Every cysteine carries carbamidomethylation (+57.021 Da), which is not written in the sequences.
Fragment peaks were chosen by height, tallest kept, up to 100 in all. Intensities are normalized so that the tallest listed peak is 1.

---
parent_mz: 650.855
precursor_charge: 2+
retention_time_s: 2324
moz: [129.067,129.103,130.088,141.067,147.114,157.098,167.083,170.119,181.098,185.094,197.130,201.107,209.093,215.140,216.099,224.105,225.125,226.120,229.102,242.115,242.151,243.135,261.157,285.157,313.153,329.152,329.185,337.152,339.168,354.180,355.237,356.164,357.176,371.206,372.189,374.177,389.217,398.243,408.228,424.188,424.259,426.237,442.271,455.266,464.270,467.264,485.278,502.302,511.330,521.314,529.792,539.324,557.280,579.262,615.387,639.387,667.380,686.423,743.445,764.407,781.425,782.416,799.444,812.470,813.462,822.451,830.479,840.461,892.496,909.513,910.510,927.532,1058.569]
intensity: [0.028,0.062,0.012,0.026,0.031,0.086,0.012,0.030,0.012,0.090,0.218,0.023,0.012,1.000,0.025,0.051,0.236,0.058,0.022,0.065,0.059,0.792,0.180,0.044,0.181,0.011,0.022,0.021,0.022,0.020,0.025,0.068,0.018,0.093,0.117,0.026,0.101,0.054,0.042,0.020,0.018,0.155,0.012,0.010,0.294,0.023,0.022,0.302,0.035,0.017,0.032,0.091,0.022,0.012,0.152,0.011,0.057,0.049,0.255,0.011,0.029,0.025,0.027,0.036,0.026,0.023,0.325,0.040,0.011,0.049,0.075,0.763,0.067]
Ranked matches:
- ELMPSGAILQNK | 99%
Mods: none; Elemental formula: C56H97N15O18S; Cleavages seen: 10 of 11
Assigned peaks: 215.140 -> a2, 243.135 -> b2, 927.532 -> y9, 830.479 -> y8, 502.302 -> y4, 464.270 -> y9(2+), 743.445 -> y7, 225.125 -> b2-H2O, 313.153 -> internal-PSGA, 261.157 -> y2, 426.237 -> internal-PSGAI, 615.387 -> y5, 372.189 -> y3-NH3, 389.217 -> y3, 371.206 -> y3-H2O, 539.324 -> internal-PSGAIL, 185.094 -> internal-PS, 157.098 -> internal-PS-CO, 910.510 -> y9-NH3, 356.164 -> b3-H2O, 1058.569 -> y10, 242.115 -> internal-PSG, 129.103 -> y1-H2O, 242.151 -> internal-LQ, 224.105 -> internal-PSG-H2O, 686.423 -> y6, 909.513 -> y9-H2O, 812.470 -> y8-H2O, 529.792 -> y10(2+), 147.114 -> y1, 129.067 -> internal-GA, 374.177 -> b3, 355.237 -> internal-ILQ, 216.099 -> internal-SGA, 201.107 -> internal-MP-CO, 329.185 -> internal-SGAI, 485.278 -> y4-NH3, 229.102 -> internal-MP, 167.083 -> internal-PS-H2O, 130.088 -> y1-NH3, 455.266 -> y9-H2O(2+)

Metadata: Sample from Homo sapiens. Precursors were fragmented using HCD.